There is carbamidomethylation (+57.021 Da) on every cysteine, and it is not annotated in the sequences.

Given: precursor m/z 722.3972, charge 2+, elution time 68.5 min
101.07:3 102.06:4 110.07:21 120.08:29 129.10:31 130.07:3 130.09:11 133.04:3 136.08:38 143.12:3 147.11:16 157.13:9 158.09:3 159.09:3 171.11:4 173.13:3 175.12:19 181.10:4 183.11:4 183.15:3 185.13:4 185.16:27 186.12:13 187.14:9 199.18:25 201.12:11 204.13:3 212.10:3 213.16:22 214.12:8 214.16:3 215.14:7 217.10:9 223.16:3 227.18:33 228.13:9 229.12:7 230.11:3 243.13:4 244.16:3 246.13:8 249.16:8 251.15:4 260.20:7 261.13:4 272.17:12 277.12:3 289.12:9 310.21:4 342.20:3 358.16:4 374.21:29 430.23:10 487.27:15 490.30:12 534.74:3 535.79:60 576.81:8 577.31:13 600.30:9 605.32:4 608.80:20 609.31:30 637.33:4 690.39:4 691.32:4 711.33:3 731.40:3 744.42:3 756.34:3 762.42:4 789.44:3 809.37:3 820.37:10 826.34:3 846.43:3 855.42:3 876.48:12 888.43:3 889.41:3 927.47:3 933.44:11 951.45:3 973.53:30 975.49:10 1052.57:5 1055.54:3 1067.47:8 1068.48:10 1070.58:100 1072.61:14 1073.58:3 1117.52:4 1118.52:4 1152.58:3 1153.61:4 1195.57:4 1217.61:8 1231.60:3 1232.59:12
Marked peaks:
175.12  y1 +R
490.30  y4 +TLT
605.32  y5 +D
789.44  y7 +AL
876.48  y8 +S
973.53  y9 +P
487.27  y9++
1070.58  y10 +P
535.79  y10++
1217.61  y11 +M[Oxidation]
609.31  y11++
227.18  b2 +II
374.21  b3 +M[Oxidation]
1055.54  b10
158.09  y1-NH3
430.23  y8-NH3++
1052.57  y10-H2O
1153.61  y11-CH4SO
577.31  y11-CH4SO++
600.30  y11-H2O++
310.21  b3-CH4SO
637.33  b6-H2O
199.18  a2
690.39  prec-CH4SO++
157.13  internal AL-CO
185.13  internal AL
187.14  internal TL-CO
201.12  internal LD-CO
215.14  internal TL
229.12  internal LD
261.13  internal IM[Oxidation]
First choice: IIM[Oxidation]PPSALDTLTR [99%]
Theoretical neutral mass: 1442.7803 Da
Intensity explained: 48%
Bonds covered: 9 of 12
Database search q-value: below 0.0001
Taxon: Nasonia vitripennis
Neutral mass: 1442.780 Da
Residues the ladder does not order: A7-L8, L11-T12

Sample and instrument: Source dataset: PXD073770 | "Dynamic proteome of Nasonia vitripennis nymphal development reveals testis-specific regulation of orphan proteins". organism=Nasonia vitripennis. Proteolysis: trypsin. The mass spectrometer used for acquisition was Q Exactive HF.